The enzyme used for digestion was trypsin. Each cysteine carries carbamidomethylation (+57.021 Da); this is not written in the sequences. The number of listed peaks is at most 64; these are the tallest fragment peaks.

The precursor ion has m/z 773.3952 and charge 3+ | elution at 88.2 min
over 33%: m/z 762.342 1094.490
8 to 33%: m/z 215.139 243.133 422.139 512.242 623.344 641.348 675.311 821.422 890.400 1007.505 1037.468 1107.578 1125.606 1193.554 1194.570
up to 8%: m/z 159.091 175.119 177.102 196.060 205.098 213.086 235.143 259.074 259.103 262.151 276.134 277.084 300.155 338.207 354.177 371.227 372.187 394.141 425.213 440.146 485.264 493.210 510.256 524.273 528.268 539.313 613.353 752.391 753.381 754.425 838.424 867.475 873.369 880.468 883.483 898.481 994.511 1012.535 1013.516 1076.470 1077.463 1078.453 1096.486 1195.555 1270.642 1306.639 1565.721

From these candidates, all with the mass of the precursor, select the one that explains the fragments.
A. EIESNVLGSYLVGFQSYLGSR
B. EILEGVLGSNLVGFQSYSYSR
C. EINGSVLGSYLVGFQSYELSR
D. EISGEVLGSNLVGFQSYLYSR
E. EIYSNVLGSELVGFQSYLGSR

EILEGVLGSNLVGFQSYSYSR, listed as B. b and y ions matched to peaks: 3 for A, 18 for B, 3 for C, 4 for D and 3 for E.

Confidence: 0.99
Explained peaks: 175.119 y1; 177.102 internal-GF-28; 205.098 internal-GF; 215.139 a2; 243.133 b2; 259.103 internal-GSN; 262.151 y2; 276.134 internal-FQ; 300.155 internal-LEG; 338.207 b3-18; 372.187 internal-LGSN; 425.213 y3; 485.264 b4; 512.242 y4; 524.273 b5-18; 613.353 a6; 623.344 b6-18; 641.348 b6; 675.311 y5; 754.425 b7; 762.342 y6; 873.369 y7-17; 880.468 b9-18; 890.400 y7; 898.481 b9; 994.511 b10-18; 1012.535 b10; 1037.468 y8; 1076.470 y9-18; 1077.463 y9-17; 1094.490 y9; 1125.606 b11; 1193.554 y10; 1306.639 y11